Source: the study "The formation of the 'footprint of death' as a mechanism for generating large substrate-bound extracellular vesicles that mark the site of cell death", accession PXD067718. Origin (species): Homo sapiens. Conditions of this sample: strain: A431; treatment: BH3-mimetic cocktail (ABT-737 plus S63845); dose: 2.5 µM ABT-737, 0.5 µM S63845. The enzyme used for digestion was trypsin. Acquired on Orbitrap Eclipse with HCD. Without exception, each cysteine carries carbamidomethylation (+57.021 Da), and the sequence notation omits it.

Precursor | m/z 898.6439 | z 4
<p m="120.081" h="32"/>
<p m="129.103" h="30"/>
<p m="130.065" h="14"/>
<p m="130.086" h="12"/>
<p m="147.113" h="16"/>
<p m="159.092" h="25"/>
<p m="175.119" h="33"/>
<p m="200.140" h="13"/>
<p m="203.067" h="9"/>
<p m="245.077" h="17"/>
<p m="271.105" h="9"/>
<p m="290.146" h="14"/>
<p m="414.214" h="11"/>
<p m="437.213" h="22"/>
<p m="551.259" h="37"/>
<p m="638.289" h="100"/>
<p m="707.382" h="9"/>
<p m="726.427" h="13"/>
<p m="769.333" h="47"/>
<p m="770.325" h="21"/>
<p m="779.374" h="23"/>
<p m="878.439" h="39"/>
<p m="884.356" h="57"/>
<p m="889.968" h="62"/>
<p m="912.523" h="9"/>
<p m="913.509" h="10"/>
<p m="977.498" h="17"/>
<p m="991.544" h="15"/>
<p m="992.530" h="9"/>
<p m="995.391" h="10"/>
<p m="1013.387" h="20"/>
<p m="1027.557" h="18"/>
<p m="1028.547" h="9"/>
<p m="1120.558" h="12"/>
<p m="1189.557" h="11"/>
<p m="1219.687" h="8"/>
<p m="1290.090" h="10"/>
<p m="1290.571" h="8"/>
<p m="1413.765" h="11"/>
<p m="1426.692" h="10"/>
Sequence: AKLNWLSVDFNNWKDWEDDSDEDMSNFDR (prob. 0.90)
Modified residues: none
Chemical formula: C157H219N41O55S
Theoretical neutral mass: 3590.5321 Da
Mass error: +4.0 ppm
Intensity explained: 58%
Bond coverage: 12 of 28
Observed mass: 3590.546 Da
Residues the ladder does not order: A1-K2, L3-L6, S7-V8, F10-D21
Peaks accounted for: 120.081 [imm. F] | 159.092 [imm. W] | 175.119 [y1] | 200.140 [b2] | 203.067 [int DS] | 245.077 [int ED] | 290.146 [y2] | 414.214 [int LNW] | 437.213 [y3] | 551.259 [y4] | 638.289 [y5] | 726.427 [b6] | 769.333 [y6] | 884.356 [y7] | 912.523 [b8] | 995.391 [y8-H2O] | 1013.387 [y8] | 1027.557 [b9] | 1290.090 [b21 2+]